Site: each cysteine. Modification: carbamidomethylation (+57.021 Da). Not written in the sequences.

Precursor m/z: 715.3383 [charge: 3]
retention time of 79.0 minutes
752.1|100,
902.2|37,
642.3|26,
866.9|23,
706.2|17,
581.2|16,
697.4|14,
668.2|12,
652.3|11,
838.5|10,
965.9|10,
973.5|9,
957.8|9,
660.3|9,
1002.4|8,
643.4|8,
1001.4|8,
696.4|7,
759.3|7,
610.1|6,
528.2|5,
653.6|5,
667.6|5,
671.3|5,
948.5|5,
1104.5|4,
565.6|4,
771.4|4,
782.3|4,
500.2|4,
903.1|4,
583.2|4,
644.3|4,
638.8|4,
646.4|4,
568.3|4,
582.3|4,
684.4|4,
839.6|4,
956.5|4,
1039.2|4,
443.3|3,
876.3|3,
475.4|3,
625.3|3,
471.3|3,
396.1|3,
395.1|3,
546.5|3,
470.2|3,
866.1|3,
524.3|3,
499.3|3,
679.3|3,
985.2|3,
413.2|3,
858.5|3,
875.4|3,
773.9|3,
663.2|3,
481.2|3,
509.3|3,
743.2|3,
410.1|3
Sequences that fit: {"AAAQANDPHVMSLWAGEGYR": "99%"}
Formula: C93H138N28O29S
Calculated mass: 2142.9905 Da
Precursor mass error: +1.2 ppm
Matched intensity: 49%
Protein match: Probable nitronate monooxygenase (HNR31_002950, A0A7V9Z8S3)
Protein positions: 301-320
Protein's organism: Thermaerobacillus caldiproteolyticus
Order not shown by the fragments: N6-D7, P8-H9, V10-L13, E17-R20
Labelled peaks: 752.1 is y13++; 902.2 is y16++; 642.3 is b7+; 581.2 is y5+; 668.2 is y18+++; 652.3 is y6+; 838.5 is y7+; 965.9 is y17++; 643.4 is b7+ M+1; 582.3 is y5+ M+1; 839.6 is y7+ M+1; 876.3 is b9+; 524.3 is y4+; 413.2 is b5+

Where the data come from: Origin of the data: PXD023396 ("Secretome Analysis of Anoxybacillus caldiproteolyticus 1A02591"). Taxon: Thermaerobacillus caldiproteolyticus. Sample conditions: strain: 1A02591; material: culture supernatant (secretome); medium: casein medium (0.3% casein, 0.2% yeast extract, artificial seawater, pH 7.5); time: 12 h growth at 55°C; extract: TCA/acetone precipitated proteins, trypsin digest; genome: JAEILW000000000. Digestion was done with trypsin. Run on LTQ Orbitrap Elite, fragmented with CID. Fragment tolerance: 0.5 m/z.